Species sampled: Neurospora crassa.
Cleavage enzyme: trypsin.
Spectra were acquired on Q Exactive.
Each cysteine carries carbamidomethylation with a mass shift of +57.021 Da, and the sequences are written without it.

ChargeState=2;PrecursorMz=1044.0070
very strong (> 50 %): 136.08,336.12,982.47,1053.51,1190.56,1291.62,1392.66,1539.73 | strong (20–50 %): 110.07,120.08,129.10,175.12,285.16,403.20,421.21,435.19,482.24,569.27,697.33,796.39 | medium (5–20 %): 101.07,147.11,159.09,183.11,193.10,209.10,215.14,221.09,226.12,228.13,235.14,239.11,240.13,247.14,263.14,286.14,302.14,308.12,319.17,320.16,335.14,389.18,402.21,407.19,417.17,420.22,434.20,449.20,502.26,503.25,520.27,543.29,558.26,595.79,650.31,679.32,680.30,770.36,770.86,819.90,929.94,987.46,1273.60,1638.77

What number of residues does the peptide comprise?
Its length is 18 residues.

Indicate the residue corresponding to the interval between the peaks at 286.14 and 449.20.
Gap of 163.06 observed, consistent with residue mass 163.06 for tyrosine (Y).

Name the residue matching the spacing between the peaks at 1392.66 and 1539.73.
gap=147.07; residue=phenylalanine (F); residue mass=147.07

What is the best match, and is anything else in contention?
LN(deam)GYVFTTHAWVQSYGSR, very likely

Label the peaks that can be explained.
y1+ (175.12), y3+ (319.17), y4+ (482.24), y5+ (569.27), y6+ (697.33), y8+ (982.47), y9+ (1053.51), y10+ (1190.56), y10++ (595.79), y12+ (1392.66), y13+ (1539.73), y13++ (770.36), y14++ (819.90), y16++ (929.94), y17++ (987.46), b3+ (286.14), b4+ (449.20), b7+ (796.39), b11+ (1291.62), y3-NH3+ (302.14), y6-H2O+ (679.32), y6-NH3+ (680.30), b11-H2O+ (1273.60), a4+ (421.21), GY-CO internal (193.10), HA internal (209.10), GY internal (221.09), VQ internal (228.13), YV-CO internal (235.14), TH internal (239.11), VF internal (247.14), YV internal (263.14), SYG internal (308.12), GYV internal (320.16), N(deam)GY internal (336.12), N(deam)GYV internal (435.19), imm Q (101.07), imm H (110.07), imm F (120.08), imm Y (136.08), imm W (159.09), y13++ M+1 (770.86)

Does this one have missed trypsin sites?
Missed sites: 0.

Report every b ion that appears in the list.
b3, b4, b7 and b11.

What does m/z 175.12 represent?
m/z 175.12 is labelled y1+, which refers to the last residue (R), charge 1+.